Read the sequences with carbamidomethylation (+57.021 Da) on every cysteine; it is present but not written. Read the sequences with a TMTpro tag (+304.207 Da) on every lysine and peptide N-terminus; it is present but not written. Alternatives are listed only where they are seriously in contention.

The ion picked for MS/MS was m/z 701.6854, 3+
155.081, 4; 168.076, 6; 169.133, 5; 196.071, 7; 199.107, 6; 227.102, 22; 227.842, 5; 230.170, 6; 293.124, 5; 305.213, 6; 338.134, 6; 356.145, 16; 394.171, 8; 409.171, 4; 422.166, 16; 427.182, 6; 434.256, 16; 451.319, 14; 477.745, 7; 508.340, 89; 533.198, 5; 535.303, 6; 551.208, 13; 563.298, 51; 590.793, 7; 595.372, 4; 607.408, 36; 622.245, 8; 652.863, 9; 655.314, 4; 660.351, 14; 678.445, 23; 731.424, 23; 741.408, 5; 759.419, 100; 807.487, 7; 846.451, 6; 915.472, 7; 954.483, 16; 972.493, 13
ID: EEPVSS[Phospho]GPEEAVGK
Probability: 0.98
Chemical formula: C75[13C]14H146N17[15N]4O34P; Cleavages seen: 10 of 13; Protein's organism: Homo sapiens; Observed mass: 2102.034 Da
What each peak is: b4 at 759.419; y2 at 508.340; b2 at 563.298; y3 at 607.408; y4 at 678.445; a4 at 731.424; int EP at 227.102; b1 at 434.256; int PEE at 356.145; y1 at 451.319; b3 at 660.351; b7-H3PO4 at 972.493; b6-H3PO4 at 915.472; y5 at 807.487; int EP-CO at 199.107; int PEEA at 427.182; intact tag at 305.213; b5 at 846.451; int PEE-H2O at 338.134; a2 at 535.303; b4-H2O at 741.408; int GP at 155.081

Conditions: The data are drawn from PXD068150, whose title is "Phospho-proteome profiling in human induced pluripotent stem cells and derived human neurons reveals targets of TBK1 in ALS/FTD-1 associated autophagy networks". The material is from Homo sapiens. Recorded for this sample: method: TMTpro 18-plex, Orbitrap HCD MS2. The peptides come from proteins digested with trypsin. The method of fragmentation was HCD.